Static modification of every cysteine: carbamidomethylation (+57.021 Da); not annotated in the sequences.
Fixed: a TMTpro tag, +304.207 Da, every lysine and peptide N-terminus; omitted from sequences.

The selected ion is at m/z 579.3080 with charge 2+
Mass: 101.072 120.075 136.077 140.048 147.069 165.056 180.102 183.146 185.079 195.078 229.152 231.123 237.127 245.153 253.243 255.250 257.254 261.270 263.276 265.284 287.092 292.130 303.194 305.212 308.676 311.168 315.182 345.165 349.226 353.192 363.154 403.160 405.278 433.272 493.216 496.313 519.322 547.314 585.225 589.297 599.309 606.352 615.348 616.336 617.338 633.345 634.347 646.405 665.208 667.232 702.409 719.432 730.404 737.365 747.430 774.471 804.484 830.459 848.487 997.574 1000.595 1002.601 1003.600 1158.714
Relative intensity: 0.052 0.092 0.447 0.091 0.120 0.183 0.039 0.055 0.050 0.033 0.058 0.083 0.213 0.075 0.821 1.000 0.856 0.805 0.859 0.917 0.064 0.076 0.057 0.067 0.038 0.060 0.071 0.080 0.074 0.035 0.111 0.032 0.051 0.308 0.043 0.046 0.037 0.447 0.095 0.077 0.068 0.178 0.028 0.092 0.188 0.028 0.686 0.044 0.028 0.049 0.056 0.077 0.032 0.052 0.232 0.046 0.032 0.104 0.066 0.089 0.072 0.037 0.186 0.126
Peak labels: 433.272 (b1 +Q), 547.314 (b2 +N), 634.347 (b3 +S), 747.430 (b4 +L), 292.130 (y2-H2O), 616.336 (b3-H2O), 730.404 (b4-NH3), 405.278 (a1), 519.322 (a2), 606.352 (a3), 719.432 (a4), 101.072 (Q immonium), 136.077 (Y immonium), 305.212 (intact tag)
Suggested sequence: QNSLTQY
ID confidence: 95%
Modified residues: only the fixed ones; Chemical formula: C44[13C]7H81N11[15N]2O17; Calculated mass: 1156.6049 Da; Explained intensity: 25%; Bond coverage: 4 of 6; Protein's organism: Cricetulus griseus; Residues the ladder does not order: T5-Y7

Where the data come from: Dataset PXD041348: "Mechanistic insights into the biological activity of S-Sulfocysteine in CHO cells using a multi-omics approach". The sample was obtained from Cricetulus griseus. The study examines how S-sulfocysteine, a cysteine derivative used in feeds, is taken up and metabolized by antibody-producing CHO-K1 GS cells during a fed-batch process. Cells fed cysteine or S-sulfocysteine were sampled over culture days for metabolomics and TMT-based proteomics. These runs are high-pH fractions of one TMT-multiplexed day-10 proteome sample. Protein digestion was performed with trypsin. Spectra from timsTOF Pro.